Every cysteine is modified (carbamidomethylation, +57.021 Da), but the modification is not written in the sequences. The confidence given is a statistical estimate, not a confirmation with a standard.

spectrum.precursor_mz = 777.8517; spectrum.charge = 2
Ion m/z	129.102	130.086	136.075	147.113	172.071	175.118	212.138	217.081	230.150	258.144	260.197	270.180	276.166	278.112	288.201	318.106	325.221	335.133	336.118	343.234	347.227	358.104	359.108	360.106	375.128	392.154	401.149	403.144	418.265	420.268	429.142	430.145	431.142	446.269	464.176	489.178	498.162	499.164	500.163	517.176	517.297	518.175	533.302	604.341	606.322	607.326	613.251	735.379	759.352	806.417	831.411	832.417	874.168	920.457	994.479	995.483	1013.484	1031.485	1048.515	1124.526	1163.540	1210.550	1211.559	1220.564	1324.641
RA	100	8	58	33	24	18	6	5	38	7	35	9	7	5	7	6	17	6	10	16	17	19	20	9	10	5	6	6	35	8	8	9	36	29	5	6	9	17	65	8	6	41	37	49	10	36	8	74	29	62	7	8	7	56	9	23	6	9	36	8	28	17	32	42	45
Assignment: GNYGDQNAMASGITR
Certainty: strong
Not ruled out: GNYGDQNAMASGLTR [very weak]
Mass alone cannot separate the I and L versions.
Mods: none | Calculated monoisotopic mass: 1553.6893 Da | Explained intensity: 40% | Precursor neutral mass: 1553.689 Da | Stretches of unproven order: G1-N2, G12-I13
Identified fragments, assuming the first:
175.118 y1
276.166 y2
446.269 y4
533.302 y5
604.341 y6
735.379 y7
806.417 y8
920.457 y9
1048.515 y10
1163.540 y11
1220.564 y12
172.071 b2
335.133 b3
392.154 b4
1031.485 y10-NH3
318.106 b3-NH3
375.128 b4-NH3
258.144 int. SGI
336.118 int. YGD
464.176 int. YGDQ
136.075 imm(Y)

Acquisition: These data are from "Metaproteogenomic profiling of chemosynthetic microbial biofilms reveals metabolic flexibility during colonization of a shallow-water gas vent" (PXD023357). Conditions of this sample: organism: microbial mat metagenome (Epsilon- and Gammaproteobacteria); material: filamentous microbial biofilm; setting: shallow-water marine gas vent, about 3 m depth; extract: total protein, Laemmli buffer and urea, in-gel trypsin digest; method: label-free nanoLC-MS/MS, C18, Q Exactive HF, data-dependent acquisition. Enzyme: trypsin.